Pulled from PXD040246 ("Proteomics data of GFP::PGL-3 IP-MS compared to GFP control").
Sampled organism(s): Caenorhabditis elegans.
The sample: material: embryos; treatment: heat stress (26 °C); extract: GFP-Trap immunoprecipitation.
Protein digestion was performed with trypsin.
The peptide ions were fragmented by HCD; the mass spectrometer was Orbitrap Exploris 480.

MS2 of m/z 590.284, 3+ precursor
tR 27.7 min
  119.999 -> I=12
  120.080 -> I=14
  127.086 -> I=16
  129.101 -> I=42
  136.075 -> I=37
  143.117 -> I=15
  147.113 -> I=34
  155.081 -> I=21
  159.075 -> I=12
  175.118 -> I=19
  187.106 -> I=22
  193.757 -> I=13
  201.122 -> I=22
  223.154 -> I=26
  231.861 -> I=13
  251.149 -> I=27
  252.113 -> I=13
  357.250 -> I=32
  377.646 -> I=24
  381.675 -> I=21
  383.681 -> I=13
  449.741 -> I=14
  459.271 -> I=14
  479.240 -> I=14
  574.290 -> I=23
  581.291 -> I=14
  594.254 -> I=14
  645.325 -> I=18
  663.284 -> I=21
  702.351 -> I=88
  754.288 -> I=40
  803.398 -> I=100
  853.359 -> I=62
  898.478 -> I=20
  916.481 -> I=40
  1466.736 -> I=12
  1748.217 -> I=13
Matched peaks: 175.12 y1 +R, 459.27 y4 +NVA, 574.29 y5 +D, 645.33 y6 +A, 702.35 y7 +G, 803.40 y8 +T, 916.48 y9 +L, 252.11 b2 +NH, 479.24 b4 +QV, 594.25 b5 +D, 754.29 b6 +C[Carbamidomethyl], 377.65 b6^2, 853.36 b7 +V, 898.48 y9-H2O, 449.74 y9-H2O^2, 159.08 internal TG
Top candidate: NHQVDC[Carbamidomethyl]VLTGADNVAR
Conf.: 99%
Modifications: carbamidomethylation on C6 | Monoisotopic mass: 1767.8322 Da | Share of listed intensity explained: 54% | Cleavages seen: 11 of 15 | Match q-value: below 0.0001 | From protein: Methylthioribose-1-phosphate isomerase (C01G10.9, Q93169)